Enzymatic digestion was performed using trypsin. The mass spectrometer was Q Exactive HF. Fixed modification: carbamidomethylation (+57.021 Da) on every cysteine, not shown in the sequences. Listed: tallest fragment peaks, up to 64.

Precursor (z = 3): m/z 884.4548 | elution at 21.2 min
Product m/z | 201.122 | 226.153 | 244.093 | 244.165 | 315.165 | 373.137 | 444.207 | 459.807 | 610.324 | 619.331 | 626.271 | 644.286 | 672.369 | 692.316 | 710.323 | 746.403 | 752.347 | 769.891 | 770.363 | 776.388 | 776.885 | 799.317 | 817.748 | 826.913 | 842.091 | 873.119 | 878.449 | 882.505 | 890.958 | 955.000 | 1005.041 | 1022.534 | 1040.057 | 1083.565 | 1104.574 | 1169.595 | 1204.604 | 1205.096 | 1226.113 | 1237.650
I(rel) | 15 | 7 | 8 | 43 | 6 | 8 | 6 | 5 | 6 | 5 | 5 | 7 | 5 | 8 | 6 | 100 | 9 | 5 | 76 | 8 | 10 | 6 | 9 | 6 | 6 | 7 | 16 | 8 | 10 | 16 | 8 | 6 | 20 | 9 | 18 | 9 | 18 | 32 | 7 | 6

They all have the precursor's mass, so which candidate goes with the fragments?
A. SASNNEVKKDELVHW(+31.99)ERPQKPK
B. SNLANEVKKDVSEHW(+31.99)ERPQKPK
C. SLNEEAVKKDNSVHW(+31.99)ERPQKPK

C; SLNEEAVKKDNSVHW(+31.99)ERPQKPK.

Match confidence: 85%
What each peak is: 201.12 b2+; 226.15 y2-H2O+; 244.09 internal-NE; 244.17 y2+; 315.17 b3+; 444.21 b4+; 610.32 y9-H2O++; 619.33 y9++; 626.27 b6-H2O+; 644.29 b6+; 776.39 b14++; 776.89 b14++ isotope; 817.75 y20+++; 826.91 y13++; 878.45 prec-H2O+++; 882.51 y7+; 890.96 y14++; 955.00 y15++; 1040.06 y17++; 1083.57 y8-NH3+; 1104.57 y18++; 1204.60 b20++; 1205.10 b20++ isotope; 1226.11 y20++; 1237.65 y9+